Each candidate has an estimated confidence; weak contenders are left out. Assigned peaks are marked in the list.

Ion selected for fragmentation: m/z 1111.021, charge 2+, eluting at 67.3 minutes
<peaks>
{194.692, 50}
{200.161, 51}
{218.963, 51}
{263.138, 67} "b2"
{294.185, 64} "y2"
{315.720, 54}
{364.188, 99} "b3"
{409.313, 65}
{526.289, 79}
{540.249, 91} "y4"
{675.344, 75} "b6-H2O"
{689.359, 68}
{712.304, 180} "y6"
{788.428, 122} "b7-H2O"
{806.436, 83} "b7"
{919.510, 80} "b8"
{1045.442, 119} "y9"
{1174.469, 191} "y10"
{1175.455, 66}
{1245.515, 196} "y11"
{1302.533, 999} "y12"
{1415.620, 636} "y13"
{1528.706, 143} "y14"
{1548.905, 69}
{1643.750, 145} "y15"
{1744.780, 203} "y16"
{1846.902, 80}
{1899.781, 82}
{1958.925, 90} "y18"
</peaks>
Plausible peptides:
#1 YVTLTDILGAEDAFGDMDFK (99%)
Cleavages seen: 13 of 19 | Source protein: Polyribonucleotide nucleotidyltransferase (pnp, A0A0D8FYI0) | Order taken from the database: Y1-V2, D12-F14, G15-D16, M17-D18, F19-K20

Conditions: Organism: Ferrimicrobium acidiphilum DSM 19497. Sample details: strain: DSM 19497; material: cells. Enzymatic digestion was performed using trypsin. The instrument was Orbitrap Fusion, and the fragmentation method was HCD.